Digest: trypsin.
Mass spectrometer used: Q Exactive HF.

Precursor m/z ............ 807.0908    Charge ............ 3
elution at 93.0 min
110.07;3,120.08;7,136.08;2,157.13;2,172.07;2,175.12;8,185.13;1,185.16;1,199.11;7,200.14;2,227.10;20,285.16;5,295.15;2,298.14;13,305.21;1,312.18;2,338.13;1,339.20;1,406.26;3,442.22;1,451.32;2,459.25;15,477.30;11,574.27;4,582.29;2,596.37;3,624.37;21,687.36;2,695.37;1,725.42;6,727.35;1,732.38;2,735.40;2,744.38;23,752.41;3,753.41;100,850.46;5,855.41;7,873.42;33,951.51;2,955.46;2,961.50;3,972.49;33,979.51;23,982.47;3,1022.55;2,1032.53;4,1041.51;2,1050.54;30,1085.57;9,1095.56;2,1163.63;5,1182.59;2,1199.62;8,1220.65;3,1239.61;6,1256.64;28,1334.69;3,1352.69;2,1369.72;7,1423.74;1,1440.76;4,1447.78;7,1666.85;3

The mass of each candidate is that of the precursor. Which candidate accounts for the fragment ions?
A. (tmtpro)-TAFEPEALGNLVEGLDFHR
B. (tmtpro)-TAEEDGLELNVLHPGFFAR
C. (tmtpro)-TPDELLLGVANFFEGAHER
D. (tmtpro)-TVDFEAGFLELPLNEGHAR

A ((tmtpro)-TAFEPEALGNLVEGLDFHR). Counting the matched b and y ions gives 25 for A, 3 for B, 2 for C and 2 for D.

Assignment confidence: 0.99
Assigned peaks: 110.07 Imm-H; 120.08 Imm-F; 157.13 AL-CO internal; 172.07 GN internal; 175.12 y1; 185.13 AL internal; 199.11 EP-CO internal; 227.10 EP internal; 285.16 LGN internal; 295.15 y2-NH3; 298.14 PEA internal; 305.21 tag ion; 312.18 y2; 406.26 b1; 442.22 y3-NH3; 459.25 y3; 477.30 b2; 574.27 y4; 582.29 PEALGN internal; 596.37 a3; 624.37 b3; 687.36 y5; 725.42 a4; 727.35 y6-NH3; 735.40 b4-H2O; 744.38 y6; 753.41 b4; 850.46 b5; 855.41 y7-H2O; 873.42 y7; 951.51 a6; 955.46 y8-NH3; 961.50 b6-H2O; 972.49 y8; 979.51 b6; 1022.55 a7; 1032.53 b7-H2O; 1050.54 b7; 1085.57 y9; 1163.63 b8; 1182.59 y10-NH3; 1199.62 y10; 1220.65 b9; 1239.61 y11-NH3; 1256.64 y11; 1334.69 b10; 1352.69 y12-NH3; 1369.72 y12; 1423.74 y13-NH3; 1440.76 y13; 1447.78 b11; 1666.85 y15